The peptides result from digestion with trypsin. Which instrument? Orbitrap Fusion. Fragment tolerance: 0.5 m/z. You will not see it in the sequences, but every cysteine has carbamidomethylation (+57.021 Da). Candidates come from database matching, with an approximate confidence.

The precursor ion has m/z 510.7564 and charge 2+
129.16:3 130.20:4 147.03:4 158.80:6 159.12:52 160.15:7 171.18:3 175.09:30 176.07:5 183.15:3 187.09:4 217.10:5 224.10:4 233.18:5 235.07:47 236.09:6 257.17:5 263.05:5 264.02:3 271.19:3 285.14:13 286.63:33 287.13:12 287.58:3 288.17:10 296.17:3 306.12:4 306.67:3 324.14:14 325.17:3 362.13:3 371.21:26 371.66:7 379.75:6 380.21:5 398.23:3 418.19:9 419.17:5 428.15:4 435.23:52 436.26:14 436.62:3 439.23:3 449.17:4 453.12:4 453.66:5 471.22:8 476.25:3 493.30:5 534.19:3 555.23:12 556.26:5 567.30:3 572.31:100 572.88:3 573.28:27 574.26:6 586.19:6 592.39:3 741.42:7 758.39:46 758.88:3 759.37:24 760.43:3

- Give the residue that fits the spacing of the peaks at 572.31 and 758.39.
  The residue mass of tryptophan (W) is 186.08, which matches the gap of 186.08.

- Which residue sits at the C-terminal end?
  Arginine (R)

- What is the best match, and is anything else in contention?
  DFWHFLR (confident)

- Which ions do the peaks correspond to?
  {"159.12": "Imm-W", "175.09": "y1", "235.07": "a2", "263.05": "b2", "271.19": "y2-NH3", "286.63": "y4(2+)", "288.17": "y2", "418.19": "y3-NH3", "435.23": "y3", "436.26": "y3 M+1", "449.17": "b3", "555.23": "y4-NH3", "556.26": "y4-NH3 M+1", "572.31": "y4", "586.19": "b4", "758.39": "y5"}

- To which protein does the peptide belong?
  Phycobilisome protein (Tery_3240, Q10ZG9), residues 112 to 118.